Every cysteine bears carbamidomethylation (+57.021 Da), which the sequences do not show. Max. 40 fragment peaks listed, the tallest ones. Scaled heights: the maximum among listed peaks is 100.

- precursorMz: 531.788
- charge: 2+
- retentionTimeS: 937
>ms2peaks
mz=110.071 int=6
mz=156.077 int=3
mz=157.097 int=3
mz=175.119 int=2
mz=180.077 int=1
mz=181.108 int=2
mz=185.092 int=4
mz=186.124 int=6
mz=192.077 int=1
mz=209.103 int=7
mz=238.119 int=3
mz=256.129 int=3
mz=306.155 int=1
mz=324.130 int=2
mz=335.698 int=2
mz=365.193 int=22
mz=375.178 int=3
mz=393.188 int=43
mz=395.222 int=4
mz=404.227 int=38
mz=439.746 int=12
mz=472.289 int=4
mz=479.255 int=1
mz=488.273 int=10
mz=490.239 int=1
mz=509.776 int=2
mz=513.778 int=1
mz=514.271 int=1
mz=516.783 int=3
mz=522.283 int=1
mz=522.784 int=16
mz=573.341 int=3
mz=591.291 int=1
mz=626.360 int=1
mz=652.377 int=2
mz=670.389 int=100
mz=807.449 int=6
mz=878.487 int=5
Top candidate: SPAHPTPLSR, probability 99%
Molecular formula: C46H75N15O14
Precursor neutral mass: 1061.561 Da
Peak labels:
m/z 670.389: y6
m/z 393.188: b4
m/z 404.227: y7^2+
m/z 365.193: a4
m/z 522.784: precursor-H2O^2+
m/z 439.746: y8^2+
m/z 488.273: y9^2+
m/z 209.103: int(AH)
m/z 110.071: imm(H)
m/z 807.449: y7
m/z 878.487: y8
m/z 395.222: y7-H2O^2+
m/z 185.092: b2
m/z 472.289: y4
m/z 375.178: b4-H2O
m/z 238.119: b3-H2O
m/z 157.097: a2
m/z 256.129: b3
m/z 573.341: y5
m/z 652.377: y6-H2O
m/z 335.698: y6^2+
m/z 175.119: y1
m/z 181.108: int(AH-CO)
m/z 591.291: b6
m/z 306.155: int(PAH)
m/z 490.239: b5

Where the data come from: Sample conditions: run type: standard. The spectra were recorded with HCD fragmentation. Source: synthetic peptides.